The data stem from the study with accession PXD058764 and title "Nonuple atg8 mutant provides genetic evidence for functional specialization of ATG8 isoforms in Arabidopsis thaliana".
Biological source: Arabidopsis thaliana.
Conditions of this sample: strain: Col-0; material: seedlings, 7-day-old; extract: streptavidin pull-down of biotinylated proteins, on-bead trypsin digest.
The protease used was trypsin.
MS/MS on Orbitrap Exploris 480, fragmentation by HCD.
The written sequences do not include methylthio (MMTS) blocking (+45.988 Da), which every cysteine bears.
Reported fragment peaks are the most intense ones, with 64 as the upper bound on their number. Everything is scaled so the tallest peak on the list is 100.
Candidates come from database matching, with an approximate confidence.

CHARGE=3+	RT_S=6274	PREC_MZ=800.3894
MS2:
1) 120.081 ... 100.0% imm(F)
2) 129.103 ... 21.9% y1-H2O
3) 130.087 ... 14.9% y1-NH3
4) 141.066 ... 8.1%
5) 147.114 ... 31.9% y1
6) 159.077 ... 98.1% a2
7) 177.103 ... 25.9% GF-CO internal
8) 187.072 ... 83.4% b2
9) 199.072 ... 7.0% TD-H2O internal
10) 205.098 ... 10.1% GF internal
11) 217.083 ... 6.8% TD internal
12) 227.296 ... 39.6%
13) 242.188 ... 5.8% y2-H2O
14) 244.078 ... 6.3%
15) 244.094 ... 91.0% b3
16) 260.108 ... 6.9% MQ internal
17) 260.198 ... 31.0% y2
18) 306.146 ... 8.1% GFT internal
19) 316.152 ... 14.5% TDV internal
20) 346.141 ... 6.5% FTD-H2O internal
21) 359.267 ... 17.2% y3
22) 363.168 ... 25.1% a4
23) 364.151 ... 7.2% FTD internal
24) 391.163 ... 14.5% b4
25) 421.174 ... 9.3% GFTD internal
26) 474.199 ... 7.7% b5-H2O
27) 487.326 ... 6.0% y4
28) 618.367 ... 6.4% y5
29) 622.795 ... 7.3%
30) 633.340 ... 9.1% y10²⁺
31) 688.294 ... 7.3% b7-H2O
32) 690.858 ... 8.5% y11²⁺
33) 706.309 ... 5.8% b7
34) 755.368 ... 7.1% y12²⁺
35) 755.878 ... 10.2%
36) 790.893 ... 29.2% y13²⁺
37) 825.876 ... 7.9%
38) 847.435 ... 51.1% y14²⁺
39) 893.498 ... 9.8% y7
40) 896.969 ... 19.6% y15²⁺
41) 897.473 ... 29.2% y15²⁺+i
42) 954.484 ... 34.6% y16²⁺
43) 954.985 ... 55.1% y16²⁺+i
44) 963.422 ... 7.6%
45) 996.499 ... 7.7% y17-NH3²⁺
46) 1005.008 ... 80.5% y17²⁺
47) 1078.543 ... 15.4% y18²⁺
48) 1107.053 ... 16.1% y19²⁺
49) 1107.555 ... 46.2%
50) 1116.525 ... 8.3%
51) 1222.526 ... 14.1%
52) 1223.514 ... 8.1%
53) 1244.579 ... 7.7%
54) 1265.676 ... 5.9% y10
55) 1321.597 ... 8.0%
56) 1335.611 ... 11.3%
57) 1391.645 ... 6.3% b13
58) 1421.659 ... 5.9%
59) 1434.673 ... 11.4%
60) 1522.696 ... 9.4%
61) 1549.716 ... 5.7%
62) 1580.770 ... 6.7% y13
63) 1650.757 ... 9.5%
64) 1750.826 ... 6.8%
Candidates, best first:
#1 DAGFTDVIAEDRTDQFMQVLK (confident)
Modified residues: none
Formula: C104H163N27O36S
Calculated mass: 2398.1475 Da
Precursor mass error: -0.5 ppm
Explained intensity: 82%
Backbone bonds with an ion: 17 of 20
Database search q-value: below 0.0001
Measured neutral mass: 2398.146 Da
Order not shown by the fragments: D1-A2, R12-T13, Q15-F16